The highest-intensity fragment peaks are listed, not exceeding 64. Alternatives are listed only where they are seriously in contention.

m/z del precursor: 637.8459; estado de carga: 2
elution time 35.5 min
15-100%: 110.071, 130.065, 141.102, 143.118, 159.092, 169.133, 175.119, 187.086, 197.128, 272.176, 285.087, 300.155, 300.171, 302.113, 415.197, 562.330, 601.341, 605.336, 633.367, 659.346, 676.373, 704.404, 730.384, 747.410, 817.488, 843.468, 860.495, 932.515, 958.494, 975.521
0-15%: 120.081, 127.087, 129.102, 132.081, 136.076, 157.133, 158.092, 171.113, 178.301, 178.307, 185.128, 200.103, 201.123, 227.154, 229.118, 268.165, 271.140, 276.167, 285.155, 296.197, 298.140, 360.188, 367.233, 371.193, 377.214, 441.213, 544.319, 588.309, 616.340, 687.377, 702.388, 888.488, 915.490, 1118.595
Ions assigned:
175.119	y1 +R
276.167	y2 +T
377.214	y3 +T
605.336	y5 +GK[Carbamyl]
676.373	y6 +A
747.410	y7 +A
860.495	y8 +L
975.521	y9 +D
300.171	b2 +LW
415.197	b3 +D
158.092	y1-NH3
360.188	y3-NH3
588.309	y5-NH3
659.346	y6-NH3
730.384	y7-NH3
843.468	y8-NH3
958.494	y9-NH3
272.176	a2
157.133	internal LA-CO
185.128	internal LA
200.103	internal AAG
201.123	internal DL-CO
229.118	internal DL
300.155	internal DLA
302.113	internal WD
371.193	internal DLAA
159.092	imm. W
Best candidate: LWDLAAGK[Carbamyl]TTR
Certainty: 85%
Modified residues: carbamylation on K8 | Monoisotopic mass: 1273.6779 Da | Precursor mass error: -0.5 ppm | Bonds covered: 8 of 10 | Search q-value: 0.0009 | Protein's organism: Scylla paramamosain | Residues the ladder does not order: L1-W2, G7-K8

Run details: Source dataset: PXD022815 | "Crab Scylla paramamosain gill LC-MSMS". Derived from Scylla paramamosain. The peptides come from proteins digested with trypsin. The instrument in this experiment was Orbitrap Fusion Lumos; ions were fragmented by HCD.